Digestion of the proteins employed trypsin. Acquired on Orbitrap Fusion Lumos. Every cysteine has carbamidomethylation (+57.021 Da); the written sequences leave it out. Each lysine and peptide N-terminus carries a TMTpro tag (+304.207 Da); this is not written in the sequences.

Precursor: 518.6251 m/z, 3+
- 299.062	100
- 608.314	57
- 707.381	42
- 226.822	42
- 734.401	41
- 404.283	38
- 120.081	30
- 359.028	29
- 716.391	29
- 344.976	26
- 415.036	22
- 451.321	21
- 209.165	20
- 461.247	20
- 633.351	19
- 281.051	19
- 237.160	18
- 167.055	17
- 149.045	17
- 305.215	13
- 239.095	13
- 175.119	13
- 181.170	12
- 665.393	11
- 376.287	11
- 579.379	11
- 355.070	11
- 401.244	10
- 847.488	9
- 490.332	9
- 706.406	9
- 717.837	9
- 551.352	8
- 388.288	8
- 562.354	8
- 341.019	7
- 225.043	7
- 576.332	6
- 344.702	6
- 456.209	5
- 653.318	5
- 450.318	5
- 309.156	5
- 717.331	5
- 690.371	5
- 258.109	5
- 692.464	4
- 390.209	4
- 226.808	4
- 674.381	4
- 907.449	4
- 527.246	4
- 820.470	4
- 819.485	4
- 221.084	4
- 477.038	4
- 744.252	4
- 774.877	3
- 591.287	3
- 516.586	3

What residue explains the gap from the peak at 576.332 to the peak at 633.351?
That is a gap of 57.019, so it matches glycine (G) (residue mass 57.021).

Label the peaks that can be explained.
- y5, 608.314
- y6, 707.381
- b5, 734.401
- b1, 404.283
- Imm-F, 120.081
- b5-H2O, 716.391
- y4, 461.247
- b4, 633.351
- whole tag, 305.215
- y1, 175.119
- a1, 376.287
- b6, 847.488
- a5, 706.406
- b3, 576.332
- y3, 390.209
- y7, 820.470
- a6, 819.485
- y5-NH3, 591.287

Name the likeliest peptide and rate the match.
VDGGTIVFANTR
Confidence: 0.99